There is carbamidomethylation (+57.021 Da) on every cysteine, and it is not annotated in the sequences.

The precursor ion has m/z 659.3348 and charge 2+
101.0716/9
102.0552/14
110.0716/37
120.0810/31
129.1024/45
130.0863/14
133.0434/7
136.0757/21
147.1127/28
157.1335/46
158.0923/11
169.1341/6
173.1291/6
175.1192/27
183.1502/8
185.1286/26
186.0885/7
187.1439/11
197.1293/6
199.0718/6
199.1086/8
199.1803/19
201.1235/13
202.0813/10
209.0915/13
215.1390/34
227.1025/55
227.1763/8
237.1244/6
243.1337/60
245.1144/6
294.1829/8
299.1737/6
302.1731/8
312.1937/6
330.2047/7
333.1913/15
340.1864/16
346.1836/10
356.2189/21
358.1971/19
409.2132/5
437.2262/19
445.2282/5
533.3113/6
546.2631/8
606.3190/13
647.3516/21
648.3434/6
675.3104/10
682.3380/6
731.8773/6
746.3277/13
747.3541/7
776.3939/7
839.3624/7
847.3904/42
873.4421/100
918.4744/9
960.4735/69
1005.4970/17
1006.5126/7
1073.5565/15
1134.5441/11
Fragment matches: 873.4421 y8 | 960.4735 y9 | 227.1025 b2-H2O | 175.1192 y1 | 647.3516 y6 | 437.2262 y8++ | 358.1971 b3 | 340.1864 b3-H2O | 333.1913 y3 | 1073.5565 y10 | 102.0552 imm E | 158.0923 y1-NH3 | 302.1731 internal-TLS | 330.2047 a3 | 776.3939 y7 | 245.1144 b2 | 533.3113 y5 | 445.2282 b4
Potential peptides:
1) (ac)-TTLSPENSLSAR | 99%
Modifications: acetylation on the N-terminus; Calculated mass: 1316.6572 Da; Precursor mass error: -1.6 ppm; Bond coverage: 8 of 11; Protein: TBC1 domain family member 21 (TBC1D21, Q8IYX1); Taxon: Homo sapiens; Precursor neutral mass: 1316.655 Da; Order not fixed by the main ion series: T1-T2, S8-L9, S10-A11
Likely co-fragmented peptide: LELITAEAEGNR/2 at m/z 658.35, with 243.1337 b2 | 346.1836 y3 | 356.2189 b3 | 546.2631 y5 | 675.3104 y6 | 847.3904 y8

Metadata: Organism(s): Homo sapiens. The sample: material: ejaculated spermatozoa. Proteolysis was carried out with trypsin. The technique used to fragment the peptides was HCD.